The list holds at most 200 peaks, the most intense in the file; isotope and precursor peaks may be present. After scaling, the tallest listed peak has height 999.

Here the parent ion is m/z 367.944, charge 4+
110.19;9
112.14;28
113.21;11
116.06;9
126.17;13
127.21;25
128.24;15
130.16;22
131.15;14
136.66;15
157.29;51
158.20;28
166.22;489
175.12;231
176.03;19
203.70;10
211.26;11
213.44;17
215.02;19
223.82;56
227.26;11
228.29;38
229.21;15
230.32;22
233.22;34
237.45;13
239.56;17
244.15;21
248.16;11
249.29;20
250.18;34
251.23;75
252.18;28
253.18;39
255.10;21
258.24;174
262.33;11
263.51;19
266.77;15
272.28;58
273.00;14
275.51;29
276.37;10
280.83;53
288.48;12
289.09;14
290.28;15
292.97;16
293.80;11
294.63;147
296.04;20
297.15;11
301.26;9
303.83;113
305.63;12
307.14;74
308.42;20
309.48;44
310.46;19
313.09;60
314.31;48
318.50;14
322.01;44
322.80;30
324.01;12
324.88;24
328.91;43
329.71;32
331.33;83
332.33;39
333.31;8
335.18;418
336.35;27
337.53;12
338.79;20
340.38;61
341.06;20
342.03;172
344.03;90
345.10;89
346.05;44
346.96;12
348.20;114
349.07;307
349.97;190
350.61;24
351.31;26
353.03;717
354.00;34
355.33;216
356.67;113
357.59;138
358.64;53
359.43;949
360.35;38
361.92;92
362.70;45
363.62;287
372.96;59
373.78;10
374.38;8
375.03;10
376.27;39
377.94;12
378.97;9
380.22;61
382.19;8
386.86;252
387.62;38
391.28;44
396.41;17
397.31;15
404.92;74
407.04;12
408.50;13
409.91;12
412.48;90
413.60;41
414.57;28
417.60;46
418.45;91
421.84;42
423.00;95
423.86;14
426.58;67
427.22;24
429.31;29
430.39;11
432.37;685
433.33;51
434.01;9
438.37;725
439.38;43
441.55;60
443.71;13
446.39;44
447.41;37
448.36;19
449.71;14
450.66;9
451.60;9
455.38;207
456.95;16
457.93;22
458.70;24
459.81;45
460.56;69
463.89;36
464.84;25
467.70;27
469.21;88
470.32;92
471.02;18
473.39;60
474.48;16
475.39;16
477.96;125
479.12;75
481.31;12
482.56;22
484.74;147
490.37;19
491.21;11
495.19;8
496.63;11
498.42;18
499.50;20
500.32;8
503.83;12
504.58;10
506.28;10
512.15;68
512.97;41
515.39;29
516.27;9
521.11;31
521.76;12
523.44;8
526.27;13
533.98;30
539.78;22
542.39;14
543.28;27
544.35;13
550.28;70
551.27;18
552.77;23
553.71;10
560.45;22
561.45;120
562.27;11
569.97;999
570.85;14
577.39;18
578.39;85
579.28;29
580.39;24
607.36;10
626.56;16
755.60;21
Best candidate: [+229.1629]-ERQEHNDRR (confidence 99%)
PTMs: a TMT 6/10/11-plex tag on the N-terminus; Elemental formula: C55[13C]4H98N23[15N]O20; Calculated mass: 1467.7494 Da; Backbone bonds with an ion: 7 of 8; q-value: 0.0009; Protein match: Presenilin-1 (PSEN1, P49768)
Identified fragments: 166.22 is y2++, 175.12 is y1+, 258.24 is b2++, 331.33 is y2+, 342.03 is b6+++, 349.07 is y5++, 359.43 is b1+, 360.35 is b1+ isotope, 363.62 is parent-H2O++++, 386.86 is b4++, 432.37 is b8+++, 455.38 is b5++, 477.96 is y7++, 515.39 is b2+, 516.27 is b2+ isotope, 569.97 is b7++

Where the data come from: Species: Homo sapiens. The protein sample was treated with trypsin for digestion. MS2 spectra: CID, acquired on Orbitrap Fusion Lumos. Expect fragment mass errors of up to 0.5 m/z.